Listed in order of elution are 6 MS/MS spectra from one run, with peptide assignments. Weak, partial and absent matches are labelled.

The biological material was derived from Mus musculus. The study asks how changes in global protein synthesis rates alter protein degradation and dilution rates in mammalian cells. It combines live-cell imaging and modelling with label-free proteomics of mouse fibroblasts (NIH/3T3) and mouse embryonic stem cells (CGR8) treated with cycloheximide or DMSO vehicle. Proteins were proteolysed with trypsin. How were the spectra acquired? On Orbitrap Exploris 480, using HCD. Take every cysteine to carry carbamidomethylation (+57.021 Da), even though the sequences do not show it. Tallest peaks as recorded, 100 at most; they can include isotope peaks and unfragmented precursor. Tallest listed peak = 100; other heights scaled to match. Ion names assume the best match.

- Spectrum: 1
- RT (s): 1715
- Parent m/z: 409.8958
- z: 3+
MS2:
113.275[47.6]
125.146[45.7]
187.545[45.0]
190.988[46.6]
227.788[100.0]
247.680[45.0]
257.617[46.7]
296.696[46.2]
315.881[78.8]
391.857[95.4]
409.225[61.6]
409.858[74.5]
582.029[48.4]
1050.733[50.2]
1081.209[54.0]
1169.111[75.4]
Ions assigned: none made
Peptide matches:
#1 QQQELIAELR 30%
#2 anything else 70%

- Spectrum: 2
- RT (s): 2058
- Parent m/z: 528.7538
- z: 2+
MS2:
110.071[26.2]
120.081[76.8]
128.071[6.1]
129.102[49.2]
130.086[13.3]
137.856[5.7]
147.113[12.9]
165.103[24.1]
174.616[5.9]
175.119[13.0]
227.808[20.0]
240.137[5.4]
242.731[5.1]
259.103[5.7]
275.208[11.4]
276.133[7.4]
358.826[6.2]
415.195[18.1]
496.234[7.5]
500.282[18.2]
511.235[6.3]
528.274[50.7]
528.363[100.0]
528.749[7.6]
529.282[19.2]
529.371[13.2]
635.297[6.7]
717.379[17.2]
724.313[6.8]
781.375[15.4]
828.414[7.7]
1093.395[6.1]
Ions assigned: none made
Peptide matches: unassigned

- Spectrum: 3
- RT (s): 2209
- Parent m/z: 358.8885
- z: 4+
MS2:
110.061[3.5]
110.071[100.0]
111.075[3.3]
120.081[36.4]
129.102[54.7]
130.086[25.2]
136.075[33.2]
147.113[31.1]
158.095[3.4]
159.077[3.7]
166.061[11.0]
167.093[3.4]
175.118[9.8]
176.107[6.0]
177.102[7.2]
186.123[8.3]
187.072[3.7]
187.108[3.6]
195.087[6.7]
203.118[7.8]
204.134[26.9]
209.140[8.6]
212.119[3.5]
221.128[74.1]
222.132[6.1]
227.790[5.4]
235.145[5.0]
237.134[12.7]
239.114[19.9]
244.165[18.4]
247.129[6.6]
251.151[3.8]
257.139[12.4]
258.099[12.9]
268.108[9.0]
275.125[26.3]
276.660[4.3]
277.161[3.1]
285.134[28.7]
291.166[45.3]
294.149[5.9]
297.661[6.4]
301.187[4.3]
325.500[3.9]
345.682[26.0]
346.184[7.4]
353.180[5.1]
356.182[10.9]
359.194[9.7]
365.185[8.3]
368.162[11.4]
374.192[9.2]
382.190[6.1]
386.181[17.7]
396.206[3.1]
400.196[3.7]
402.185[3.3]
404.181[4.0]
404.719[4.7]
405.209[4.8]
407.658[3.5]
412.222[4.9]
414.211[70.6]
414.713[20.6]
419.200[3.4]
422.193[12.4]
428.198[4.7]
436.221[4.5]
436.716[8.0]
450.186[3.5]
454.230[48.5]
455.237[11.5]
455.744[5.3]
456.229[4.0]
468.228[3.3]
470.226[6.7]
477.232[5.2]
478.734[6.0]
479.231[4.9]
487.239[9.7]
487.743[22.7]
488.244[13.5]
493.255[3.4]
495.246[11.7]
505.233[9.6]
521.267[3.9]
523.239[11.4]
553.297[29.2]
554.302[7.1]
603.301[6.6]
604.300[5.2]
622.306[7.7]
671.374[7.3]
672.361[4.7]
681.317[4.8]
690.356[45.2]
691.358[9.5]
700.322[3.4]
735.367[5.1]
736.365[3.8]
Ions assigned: none made
Peptide matches: unassigned
Seems to contain ions of: TFHHVYSGK [z=3] - 147.113 -> y1, 204.134 -> y2, 291.166 -> y3, 386.181 -> b3, 454.230 -> y4, 523.239 -> b4, 553.297 -> y5, 622.306 -> b5, 690.356 -> y6

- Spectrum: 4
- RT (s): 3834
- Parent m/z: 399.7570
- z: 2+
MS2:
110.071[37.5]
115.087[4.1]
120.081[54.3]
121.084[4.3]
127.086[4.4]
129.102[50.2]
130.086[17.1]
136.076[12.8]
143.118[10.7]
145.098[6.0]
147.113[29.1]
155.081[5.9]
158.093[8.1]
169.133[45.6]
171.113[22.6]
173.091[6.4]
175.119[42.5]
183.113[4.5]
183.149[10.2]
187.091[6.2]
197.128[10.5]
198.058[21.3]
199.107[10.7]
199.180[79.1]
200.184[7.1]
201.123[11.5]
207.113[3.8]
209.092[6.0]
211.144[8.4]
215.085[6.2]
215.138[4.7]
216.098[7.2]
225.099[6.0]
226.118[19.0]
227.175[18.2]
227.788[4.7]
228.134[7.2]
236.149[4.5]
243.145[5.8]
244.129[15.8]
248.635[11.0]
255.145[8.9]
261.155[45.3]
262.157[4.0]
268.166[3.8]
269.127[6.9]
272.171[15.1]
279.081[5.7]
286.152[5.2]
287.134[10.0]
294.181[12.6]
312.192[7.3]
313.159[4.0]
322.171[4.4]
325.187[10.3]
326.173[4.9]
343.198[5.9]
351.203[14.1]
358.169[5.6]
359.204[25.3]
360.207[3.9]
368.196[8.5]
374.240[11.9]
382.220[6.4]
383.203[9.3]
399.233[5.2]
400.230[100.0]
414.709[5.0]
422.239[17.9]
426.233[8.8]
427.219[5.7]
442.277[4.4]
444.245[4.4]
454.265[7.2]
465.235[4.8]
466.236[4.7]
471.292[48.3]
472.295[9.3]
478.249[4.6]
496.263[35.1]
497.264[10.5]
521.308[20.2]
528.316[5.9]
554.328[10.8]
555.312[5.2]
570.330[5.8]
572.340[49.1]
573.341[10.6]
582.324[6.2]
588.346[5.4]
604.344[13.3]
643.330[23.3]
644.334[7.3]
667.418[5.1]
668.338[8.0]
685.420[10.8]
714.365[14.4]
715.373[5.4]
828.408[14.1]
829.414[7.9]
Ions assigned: 129.102 -> y1-H2O, 130.086 -> y1-NH3, 147.113 -> y1, 199.180 -> a2, 200.184 -> a2 M+1, 227.175 -> b2, 236.149 -> y4^2+, 243.145 -> y2-H2O, 244.129 -> y2-NH3, 261.155 -> y2, 262.157 -> y2 M+1, 312.192 -> int. ITP, 325.187 -> int. PLN, 374.240 -> y3, 426.233 -> int. TPLN, 454.265 -> y4-NH3, 471.292 -> y4, 472.295 -> y4 M+1, 554.328 -> y5-H2O, 555.312 -> y5-NH3, 572.340 -> y5, 573.341 -> y5 M+1, 667.418 -> y6-H2O, 685.420 -> y6
Peptide matches:
#1 IITPLNK 95%
Protein: Nuclear pore complex protein Nup155 (Nup155, Q99P88)
Order not fixed by the main ion series: none
Likely also present: MM(+15.99)VAGFK [z=2] - 279.081 -> b2, 294.181 -> y2, 351.203 -> y3, 422.239 -> y4, 521.308 -> y5, 668.338 -> y6

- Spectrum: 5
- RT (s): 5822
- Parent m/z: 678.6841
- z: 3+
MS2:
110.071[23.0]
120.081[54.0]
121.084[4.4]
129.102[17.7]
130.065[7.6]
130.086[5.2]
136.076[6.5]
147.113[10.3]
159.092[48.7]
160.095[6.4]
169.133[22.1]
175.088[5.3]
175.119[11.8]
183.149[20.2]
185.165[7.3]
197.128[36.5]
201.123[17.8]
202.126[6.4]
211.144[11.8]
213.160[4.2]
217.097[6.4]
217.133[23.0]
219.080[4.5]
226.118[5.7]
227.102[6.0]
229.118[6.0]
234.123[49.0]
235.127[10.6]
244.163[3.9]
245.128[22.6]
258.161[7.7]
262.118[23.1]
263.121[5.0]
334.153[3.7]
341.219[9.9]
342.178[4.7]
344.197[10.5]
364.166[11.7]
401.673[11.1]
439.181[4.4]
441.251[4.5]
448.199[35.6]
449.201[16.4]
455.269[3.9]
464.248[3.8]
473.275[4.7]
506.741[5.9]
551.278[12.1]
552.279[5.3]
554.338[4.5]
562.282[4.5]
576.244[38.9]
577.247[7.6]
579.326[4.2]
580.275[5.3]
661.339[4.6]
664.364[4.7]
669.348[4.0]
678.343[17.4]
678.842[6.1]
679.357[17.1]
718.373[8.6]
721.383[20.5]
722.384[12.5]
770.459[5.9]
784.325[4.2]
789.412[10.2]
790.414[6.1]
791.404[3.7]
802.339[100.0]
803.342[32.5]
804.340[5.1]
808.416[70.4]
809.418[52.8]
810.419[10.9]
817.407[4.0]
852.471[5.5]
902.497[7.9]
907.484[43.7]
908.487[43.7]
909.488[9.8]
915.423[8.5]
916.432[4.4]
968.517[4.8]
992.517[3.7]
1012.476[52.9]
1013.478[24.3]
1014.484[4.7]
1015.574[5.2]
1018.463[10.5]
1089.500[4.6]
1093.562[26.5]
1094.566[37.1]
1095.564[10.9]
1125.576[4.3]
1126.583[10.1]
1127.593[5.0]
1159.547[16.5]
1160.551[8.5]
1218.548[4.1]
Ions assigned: 129.102 -> y1-H2O, 130.086 -> y1-NH3, 136.076 -> imm(Y), 147.113 -> y1, 562.282 -> y9^2+, 907.484 -> y7, 908.487 -> y7 M+1, 909.488 -> y7 M+2
Peptide matches:
#1 NLAKPMGAQTDERLAQYK 25%
#2 anything else 75%

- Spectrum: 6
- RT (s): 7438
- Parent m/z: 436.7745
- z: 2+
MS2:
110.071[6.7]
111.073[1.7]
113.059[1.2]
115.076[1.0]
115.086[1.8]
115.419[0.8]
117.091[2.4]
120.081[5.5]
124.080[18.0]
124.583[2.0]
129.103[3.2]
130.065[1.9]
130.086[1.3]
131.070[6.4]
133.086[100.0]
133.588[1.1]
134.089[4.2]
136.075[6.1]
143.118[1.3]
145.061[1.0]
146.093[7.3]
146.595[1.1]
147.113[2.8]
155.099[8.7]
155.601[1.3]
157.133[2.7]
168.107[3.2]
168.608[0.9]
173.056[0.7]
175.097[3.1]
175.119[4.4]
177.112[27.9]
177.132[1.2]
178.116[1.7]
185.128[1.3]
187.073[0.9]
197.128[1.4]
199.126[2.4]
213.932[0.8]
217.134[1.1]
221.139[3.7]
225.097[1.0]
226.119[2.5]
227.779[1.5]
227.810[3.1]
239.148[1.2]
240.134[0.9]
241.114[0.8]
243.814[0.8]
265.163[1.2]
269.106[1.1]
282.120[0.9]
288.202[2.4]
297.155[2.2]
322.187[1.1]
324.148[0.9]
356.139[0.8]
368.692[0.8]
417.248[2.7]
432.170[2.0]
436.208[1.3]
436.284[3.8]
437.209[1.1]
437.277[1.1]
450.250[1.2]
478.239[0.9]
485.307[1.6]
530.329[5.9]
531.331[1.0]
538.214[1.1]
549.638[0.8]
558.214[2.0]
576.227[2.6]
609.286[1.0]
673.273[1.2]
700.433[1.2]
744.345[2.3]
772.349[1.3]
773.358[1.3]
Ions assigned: none made
Peptide matches: no reliable match